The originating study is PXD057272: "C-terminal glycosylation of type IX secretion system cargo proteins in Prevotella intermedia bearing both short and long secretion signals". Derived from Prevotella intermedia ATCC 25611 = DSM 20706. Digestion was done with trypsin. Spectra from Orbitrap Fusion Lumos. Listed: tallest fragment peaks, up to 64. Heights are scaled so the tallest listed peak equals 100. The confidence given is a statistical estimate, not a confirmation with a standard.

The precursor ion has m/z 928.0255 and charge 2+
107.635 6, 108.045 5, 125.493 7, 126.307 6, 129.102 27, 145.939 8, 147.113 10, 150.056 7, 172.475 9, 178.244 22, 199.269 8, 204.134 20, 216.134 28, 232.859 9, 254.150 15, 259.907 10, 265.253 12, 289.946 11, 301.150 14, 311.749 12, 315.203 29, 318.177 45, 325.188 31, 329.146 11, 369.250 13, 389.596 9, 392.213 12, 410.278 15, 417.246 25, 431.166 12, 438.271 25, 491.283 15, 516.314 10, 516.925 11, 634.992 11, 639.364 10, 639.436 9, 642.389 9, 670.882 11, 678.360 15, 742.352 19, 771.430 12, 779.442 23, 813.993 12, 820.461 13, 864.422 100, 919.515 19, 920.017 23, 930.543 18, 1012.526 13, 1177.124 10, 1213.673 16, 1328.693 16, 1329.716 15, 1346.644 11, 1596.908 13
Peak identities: 129.102: y1-H2O | 147.113: y1 | 204.134: y2 | 216.134: b2 | 301.150: y3-NH3 | 315.203: b3 | 318.177: y3 | 410.278: b4-H2O | 417.246: y4 | 516.314: y5 | 642.389: b6 | 779.442: b7 | 820.461: y15^2+ | 919.515: p-NH3^2+ | 920.017: p-NH3^2+ 13C | 1213.673: y11 | 1328.693: y12
Hits:
* SKVLVDHFGKVEVVNGK (confidence 99%)
Monoisotopic mass: 1854.0363 Da; Explained intensity: 38%; Neutral mass: 1854.036 Da; Order not shown by the fragments: S1-K2, L4-V5, F8-E12